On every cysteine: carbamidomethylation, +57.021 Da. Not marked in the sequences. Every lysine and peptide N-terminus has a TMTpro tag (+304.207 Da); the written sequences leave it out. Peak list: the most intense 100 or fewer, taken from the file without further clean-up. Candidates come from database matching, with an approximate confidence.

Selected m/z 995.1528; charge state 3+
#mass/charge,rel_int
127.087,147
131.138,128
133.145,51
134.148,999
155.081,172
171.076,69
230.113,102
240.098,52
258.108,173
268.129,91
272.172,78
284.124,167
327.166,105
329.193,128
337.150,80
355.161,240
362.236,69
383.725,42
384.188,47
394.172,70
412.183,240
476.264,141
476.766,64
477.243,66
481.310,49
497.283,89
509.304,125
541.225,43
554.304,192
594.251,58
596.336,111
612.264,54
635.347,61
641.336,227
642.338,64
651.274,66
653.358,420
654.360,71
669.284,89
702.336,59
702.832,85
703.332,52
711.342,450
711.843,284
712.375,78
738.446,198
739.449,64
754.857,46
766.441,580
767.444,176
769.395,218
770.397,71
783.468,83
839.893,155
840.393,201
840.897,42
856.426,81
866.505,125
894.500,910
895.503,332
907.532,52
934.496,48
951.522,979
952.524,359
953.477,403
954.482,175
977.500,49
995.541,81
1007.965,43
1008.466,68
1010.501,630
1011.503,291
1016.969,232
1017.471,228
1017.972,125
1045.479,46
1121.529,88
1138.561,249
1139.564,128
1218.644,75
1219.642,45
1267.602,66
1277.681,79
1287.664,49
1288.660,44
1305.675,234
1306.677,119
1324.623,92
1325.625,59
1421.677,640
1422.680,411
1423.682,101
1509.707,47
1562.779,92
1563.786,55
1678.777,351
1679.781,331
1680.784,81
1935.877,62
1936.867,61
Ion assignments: 127.09 internal-GP-28, 131.14 tag reporter, 133.15 tag reporter, 134.15 tag reporter, 155.08 internal-GP, 171.08 internal-P(+15.99)G, 230.11 internal-EQ-28, 240.10 internal-EQ-18, 258.11 internal-EQ, 268.13 internal-GPP(+15.99), 272.17 y2, 284.12 internal-PGE, 329.19 y3, 355.16 internal-PP(+15.99)GS, 362.24 b1, 412.18 internal-PGEQ, 477.24 y11^2, 481.31 a2, 497.28 y5, 509.30 b2, 541.23 internal-P(+15.99)GSPGE, 554.30 y6, 596.34 b3, 635.35 b4-18, 641.34 y7, 642.34 y7 isotope, 653.36 b4, 654.36 b4 isotope, 702.34 y16-18^2, 702.83 y16-17^2, 703.33 y16-17^2 isotope, 711.34 y16^2, 711.84 y16^2 isotope, 712.38 y8, 738.45 a5, 739.45 a5 isotope, 754.86 y17^2, 766.44 b5, 767.44 b5 isotope, 769.40 y9, 770.40 y9 isotope, 839.89 y19^2, 840.39 y19^2 isotope, 840.90 y19^2 2nd isotope, 856.43 y10, 866.51 a6, 894.50 b6, 895.50 b6 isotope, 934.50 b7-17, 951.52 b7, 952.52 b7 isotope, 953.48 y11, 954.48 y11 isotope, 1007.97 y23-18^2, 1008.47 y23-17^2, 1010.50 y12, 1011.50 y12 isotope, 1016.97 y23^2, 1017.47 y23^2 isotope, 1017.97 y23^2 2nd isotope, 1045.48 y24^2, 1121.53 y13-17, 1138.56 y13, 1139.56 y13 isotope, 1218.64 b10, 1219.64 b10 isotope, 1267.60 y14, 1277.68 a11, 1287.66 b11-18, 1288.66 b11-18 isotope, 1305.68 b11, 1306.68 b11 isotope, 1324.62 y15, 1325.63 y15 isotope, 1421.68 y16, 1422.68 y16 isotope, 1423.68 y16 2nd isotope, 1562.78 b14, 1563.79 b14 isotope, 1678.78 y19, 1679.78 y19 isotope, 1680.78 y19 2nd isotope, 1935.88 y22, 1936.87 y22 isotope
Proposed peptide: GFSGLQGPP(+15.99)GSP(+15.99)GSPGEQGPSGASGPAGPR, favoured
Precursor neutral mass: 2982.437 Da

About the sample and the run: Sample source (organism): Mus musculus. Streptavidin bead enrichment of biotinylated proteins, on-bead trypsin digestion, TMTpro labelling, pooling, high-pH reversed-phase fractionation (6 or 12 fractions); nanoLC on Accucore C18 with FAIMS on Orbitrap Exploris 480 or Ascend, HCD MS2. Experimental condition: extract: streptavidin-enriched biotinylated proteins; fraction: fraction 6. Protease used: trypsin. Fragmentation method: HCD.